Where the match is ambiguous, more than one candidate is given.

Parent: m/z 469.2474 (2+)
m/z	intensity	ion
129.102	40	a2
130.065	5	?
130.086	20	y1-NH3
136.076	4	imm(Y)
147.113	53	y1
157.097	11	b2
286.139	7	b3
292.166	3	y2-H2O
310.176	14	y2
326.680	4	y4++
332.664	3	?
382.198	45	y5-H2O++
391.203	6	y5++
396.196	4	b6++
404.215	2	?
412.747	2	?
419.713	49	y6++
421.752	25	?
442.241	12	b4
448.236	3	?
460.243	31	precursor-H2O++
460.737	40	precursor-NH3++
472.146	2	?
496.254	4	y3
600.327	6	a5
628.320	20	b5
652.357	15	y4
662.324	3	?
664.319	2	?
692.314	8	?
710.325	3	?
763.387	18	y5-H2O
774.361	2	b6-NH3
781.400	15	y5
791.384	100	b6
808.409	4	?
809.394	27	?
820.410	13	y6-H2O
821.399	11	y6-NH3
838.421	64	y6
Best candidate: VGERWYK
Confidence: near certain
Could also be: none
Mods: none
Chemical formula: C44H64N12O11
Monoisotopic mass: 936.4818 Da
Order not shown by the fragments: none

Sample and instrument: Recorded for this sample: run type: standard. Fragmentation | HCD. Source: synthetic peptides.